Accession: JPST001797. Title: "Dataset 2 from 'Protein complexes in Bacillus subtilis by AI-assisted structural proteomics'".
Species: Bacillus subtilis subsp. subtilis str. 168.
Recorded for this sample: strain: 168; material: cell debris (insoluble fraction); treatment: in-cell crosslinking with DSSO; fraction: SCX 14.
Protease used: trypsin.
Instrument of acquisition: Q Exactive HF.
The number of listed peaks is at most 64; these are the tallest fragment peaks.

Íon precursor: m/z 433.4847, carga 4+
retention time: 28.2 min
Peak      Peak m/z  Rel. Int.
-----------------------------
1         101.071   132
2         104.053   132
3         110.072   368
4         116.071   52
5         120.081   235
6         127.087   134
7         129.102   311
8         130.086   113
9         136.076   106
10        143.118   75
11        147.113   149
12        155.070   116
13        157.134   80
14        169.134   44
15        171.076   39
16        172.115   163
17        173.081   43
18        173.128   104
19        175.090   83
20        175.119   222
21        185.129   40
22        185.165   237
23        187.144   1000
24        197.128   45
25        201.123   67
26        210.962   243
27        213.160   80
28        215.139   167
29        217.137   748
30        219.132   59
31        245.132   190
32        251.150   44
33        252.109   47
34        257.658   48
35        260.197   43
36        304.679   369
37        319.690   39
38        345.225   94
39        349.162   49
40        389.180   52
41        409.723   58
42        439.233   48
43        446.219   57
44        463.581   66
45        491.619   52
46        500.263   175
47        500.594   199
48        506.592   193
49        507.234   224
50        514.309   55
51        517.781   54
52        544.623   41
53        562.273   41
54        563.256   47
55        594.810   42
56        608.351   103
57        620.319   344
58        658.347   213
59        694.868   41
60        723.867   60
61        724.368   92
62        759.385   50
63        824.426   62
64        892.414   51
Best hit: TLQSINHITDPNHIK (confidence 99%)
Formula: C75H123N23O24 | Intensity explained: 35% | Cleavages seen: 7 of 14 | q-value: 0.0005 | Taxon: Bacillus subtilis | Neutral mass: 1729.910 Da | Order not fixed by the main ion series: T1-L2, S4-I5, N6-I8, T9-D10, P11-H13
Assignments: 101.071 Imm-Q; 110.072 Imm-H; 129.102 y1-H2O; 130.086 y1-NH3; 147.113 y1; 187.144 a2; 197.128 b2-H2O; 215.139 b2; 260.197 y2; 304.679 y5(2+); 349.162 int PNH; 463.581 y12(3+); 594.810 y10(2+); 608.351 y5; 694.868 y12(2+); 824.426 y7